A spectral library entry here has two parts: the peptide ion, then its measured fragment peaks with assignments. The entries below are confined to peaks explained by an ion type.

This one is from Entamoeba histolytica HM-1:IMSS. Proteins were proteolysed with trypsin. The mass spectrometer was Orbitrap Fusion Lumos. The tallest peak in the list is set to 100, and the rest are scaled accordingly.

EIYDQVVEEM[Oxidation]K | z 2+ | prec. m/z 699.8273
147.113	6	y1
201.123	4	VE-CO internal
215.139	100	a2
225.123	7	b2-H2O
228.134	3	QV internal
229.118	3	VE internal
230.150	5	y2-CH4SO
243.134	22	b2
244.093	9	DQ internal
251.102	6	YD-CO internal
276.138	3	y2-H2O
277.085	2	EM[Oxidation] internal
279.098	20	YD internal
294.148	16	y2
343.161	6	DQV internal
358.160	2	VEE internal
359.192	4	y3-CH4SO
388.118	2	EEM[Oxidation]-H2O internal
388.186	7	b3-H2O
405.180	10	y3-H2O
406.128	3	EEM[Oxidation] internal
407.156	19	YDQ internal
423.190	12	y3
430.712	4	y7-H2O++
442.230	2	DQVV internal
488.236	11	y4-CH4SO
503.214	8	b4-H2O
506.225	6	YDQV internal
520.239	5	IYDQ internal
534.223	8	y4-H2O
552.233	26	y4
587.303	20	y5-CH4SO
631.272	4	b5-H2O
651.301	37	y5
686.371	13	y6-CH4SO
730.339	5	b6-H2O
750.369	21	y6
814.430	6	y7-CH4SO
860.417	2	y7-H2O
861.402	10	y7-NH3
878.426	10	y7
929.457	16	y8-CH4SO
976.432	3	y8-NH3
993.454	20	y8
1092.519	20	y9-CH4SO
1156.518	20	y9
Conf.: near certain, 99%

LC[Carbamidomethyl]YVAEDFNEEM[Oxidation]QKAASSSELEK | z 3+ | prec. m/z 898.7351
235.144	17	YV-CO internal
244.093	4	NE internal
246.127	22	a2
258.145	9	y2-H2O
263.139	11	YV internal
274.122	100	b2
276.155	12	y2
296.106	16	C[Carbamidomethyl]Y-CO internal
316.114	7	AED internal
324.101	15	C[Carbamidomethyl]Y internal
334.177	5	YVA internal
389.240	13	y3
423.170	14	C[Carbamidomethyl]YV internal
437.186	37	b3
494.206	5	C[Carbamidomethyl]YVA internal
508.260	5	a4
536.254	5	b4
605.315	7	y5
692.346	9	y6
779.378	18	y7
848.888	5	y15++
850.416	18	y8
921.452	25	y9
947.936	6	y17-CH4SO++
979.935	12	y17++
1012.460	8	y18-CH4SO++
1044.455	14	y18++
1047.975	20	y19-CH4SO++
1071.469	6	y19-NH3++
1079.976	33	y19++
1097.515	7	y20-CH4SO++
1129.510	15	y20++
1160.584	4	y11-NH3
1177.609	6	y11
1179.044	11	y21-CH4SO++
1211.042	14	y21++
1260.640	5	y12-CH4SO
1324.643	6	y12
1453.692	9	y13
Conf.: near certain, 99%

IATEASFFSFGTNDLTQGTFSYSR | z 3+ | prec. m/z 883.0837
185.128	18	b2
203.103	4	TE-CO internal
207.113	8	SF-CO internal
213.087	4	TE-H2O internal
230.077	6	ND internal
230.113	7	TQ internal
231.098	10	TE internal
235.108	12	SF internal
245.125	4	y2-NH3
262.151	15	y2
268.166	5	b3-H2O
284.124	7	ATE-H2O internal
286.176	6	b3
288.135	5	ASF-H2O internal
302.134	13	ATE internal
306.145	3	ASF internal
331.125	5	TND internal
343.161	4	NDL internal
364.166	4	SFF-H2O internal
373.172	11	ATEA internal
382.176	5	SFF internal
388.146	9	GTND internal
397.207	6	b4-H2O
415.218	4	b4
425.215	13	y3
464.220	8	y8-H2O++
468.245	4	b5-H2O
486.256	4	b5
512.246	28	y4
555.277	7	b6-H2O
659.314	26	y5
702.345	10	b7-H2O
720.360	4	b7
760.362	20	y6
799.371	8	y7-H2O
817.383	100	y7
849.415	5	b8-H2O
867.426	4	b8
927.430	9	y8-H2O
928.418	15	y8-NH3
936.445	5	b9-H2O
945.441	56	y8
1028.478	10	y9-H2O
1046.489	76	y9
1141.557	4	y10-H2O
1159.572	16	y10
1274.600	11	y11
1388.641	9	y12
1528.706	5	y14-H2O
1546.714	7	y14
Conf.: near certain, 99%

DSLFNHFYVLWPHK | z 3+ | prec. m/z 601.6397
159.092	40	imm(W)
175.071	55	a2
203.066	36	b2
266.161	18	y2-H2O
284.157	9	y4++
284.172	26	y2
298.140	21	b3-H2O
363.213	26	y3-H2O
381.225	100	y3
399.178	17	FNH internal
567.302	21	y4
613.826	12	y9++
680.386	14	y5
714.317	11	b6
779.453	13	y6
800.930	10	y12++
861.390	13	b7
942.520	18	y7
1024.452	13	b8
1089.583	10	y8
Conf.: near certain, 99%